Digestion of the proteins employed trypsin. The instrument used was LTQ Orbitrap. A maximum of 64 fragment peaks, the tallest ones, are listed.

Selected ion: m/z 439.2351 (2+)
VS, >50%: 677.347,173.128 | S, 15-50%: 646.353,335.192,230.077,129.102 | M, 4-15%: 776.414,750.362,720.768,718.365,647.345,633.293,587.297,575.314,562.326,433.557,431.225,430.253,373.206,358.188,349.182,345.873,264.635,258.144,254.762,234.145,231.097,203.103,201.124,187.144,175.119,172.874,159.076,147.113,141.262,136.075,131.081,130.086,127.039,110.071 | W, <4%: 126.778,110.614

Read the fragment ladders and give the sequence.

The 2+ precursor ion, m/z 439.2351, has neutral mass 876.456 Da.

The y series goes from the C-terminus, and its starting value is water plus a proton (19.018):
y1 147.113: +128.095 = K
y2 234.145: +87.032 = S
y3 335.192: +101.047 = T
y? 677.347: +342.155 = a gap that this step does not resolve
y? 776.414: +99.067 = V
Spacing between the final y ion and MH+: 101.05 = T

Reading, N- to C-terminus: TV[gap 342.155]TSK (unresolved stretches are given as masses).

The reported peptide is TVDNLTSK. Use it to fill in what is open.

DNL weighs 342.154, for the gap of 342.155.
Whole peptide: calculated 876.455 Da, measured 876.456.

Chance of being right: 0.90
Other candidates: TVDASEKK (prob. 0.05)
Assigned peaks, taking the likeliest candidate: 129.102 = y1-H2O | 130.086 = y1-NH3 | 147.113 = y1 | 173.128 = a2 | 201.124 = b2 | 230.077 = internal DN | 234.145 = y2 | 335.192 = y3 | 677.347 = y6 | 776.414 = y7